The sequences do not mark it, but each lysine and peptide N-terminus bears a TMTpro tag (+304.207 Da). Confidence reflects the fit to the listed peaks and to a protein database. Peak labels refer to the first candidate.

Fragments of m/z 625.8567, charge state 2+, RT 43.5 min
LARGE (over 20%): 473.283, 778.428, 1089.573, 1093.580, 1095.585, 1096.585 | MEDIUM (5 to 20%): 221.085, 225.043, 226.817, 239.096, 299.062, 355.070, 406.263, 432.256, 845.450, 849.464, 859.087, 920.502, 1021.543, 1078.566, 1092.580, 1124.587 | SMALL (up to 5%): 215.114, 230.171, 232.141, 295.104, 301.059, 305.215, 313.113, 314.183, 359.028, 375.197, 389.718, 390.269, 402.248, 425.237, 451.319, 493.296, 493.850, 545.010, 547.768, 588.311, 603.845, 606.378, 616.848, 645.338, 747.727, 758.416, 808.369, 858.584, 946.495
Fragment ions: [(215.114, "y2-NH3"), (232.141, "y2"), (305.215, "cleaved tag"), (314.183, "y3-NH3"), (402.248, "y4"), (406.263, "b1"), (473.283, "y5"), (493.296, "b2"), (588.311, "y6"), (606.378, "b3"), (616.848, "precursor-H2O++"), (645.338, "y7"), (758.416, "y8"), (778.428, "b5"), (845.450, "y9"), (849.464, "b6"), (920.502, "b7")]
Proposed sequence: TSLGDAAVGR - very high
Theoretical neutral mass: 1249.6951 Da
Intensity explained: 28%
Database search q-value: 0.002
Neutral mass: 1249.699 Da

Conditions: Proteins were subjected to digestion with trypsin. For these measurements the instrument was Orbitrap Fusion Lumos.